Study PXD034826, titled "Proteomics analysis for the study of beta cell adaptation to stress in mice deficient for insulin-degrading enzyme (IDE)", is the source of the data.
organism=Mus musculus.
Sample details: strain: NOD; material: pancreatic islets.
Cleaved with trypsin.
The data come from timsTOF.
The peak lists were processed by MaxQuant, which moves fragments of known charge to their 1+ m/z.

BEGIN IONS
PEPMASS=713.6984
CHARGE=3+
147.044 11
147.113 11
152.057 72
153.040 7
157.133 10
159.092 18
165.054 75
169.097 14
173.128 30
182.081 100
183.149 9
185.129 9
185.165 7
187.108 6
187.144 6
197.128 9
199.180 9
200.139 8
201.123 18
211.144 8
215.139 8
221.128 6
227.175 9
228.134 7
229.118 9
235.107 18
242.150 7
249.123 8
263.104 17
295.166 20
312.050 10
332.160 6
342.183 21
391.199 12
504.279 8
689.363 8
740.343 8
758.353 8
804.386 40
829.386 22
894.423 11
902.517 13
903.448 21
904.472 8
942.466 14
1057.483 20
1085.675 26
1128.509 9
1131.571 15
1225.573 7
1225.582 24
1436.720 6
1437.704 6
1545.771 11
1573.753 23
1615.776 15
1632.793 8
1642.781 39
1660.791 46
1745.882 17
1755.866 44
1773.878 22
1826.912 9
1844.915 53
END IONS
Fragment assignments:
m/z 157.133: int(LA-CO)
m/z 173.128: int(SL-CO)
m/z 182.081: y1+
m/z 185.129: int(LA)
m/z 201.123: int(SL)
m/z 221.128: int(FT-CO)
m/z 229.118: int(DL)
m/z 235.107: int(FD-CO)
m/z 249.123: int(FT)
m/z 263.104: int(FD)
m/z 295.166: y2+
m/z 391.199: b3+
m/z 504.279: b4+
m/z 689.363: b6+
m/z 804.386: b7+
m/z 903.448: b8+
m/z 1131.571: b10+
m/z 1436.720: b13+
m/z 1545.771: a14+
m/z 1573.753: b14+
m/z 1632.793: a15+
m/z 1642.781: b15-H2O+
m/z 1660.791: b15+
m/z 1745.882: a16+
m/z 1755.866: b16-H2O+
m/z 1773.878: b16+
m/z 1826.912: b17-H2O+
m/z 1844.915: b17+
Interpretation: KFDLGQDVIDFTGHSLALY
Confidence: very high
Modifications: none
Molecular formula: C99H147N23O30
Theoretical neutral mass: 2138.0684 Da
Error: +2.3 ppm
Matched intensity: 54%
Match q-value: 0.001
From protein: Rab GDP dissociation inhibitor beta (Gdi2, Q61598)
Taxon: Mus musculus
Residues whose order the peaks leave open: K1-D3, G5-Q6, I9-D10, F11-G13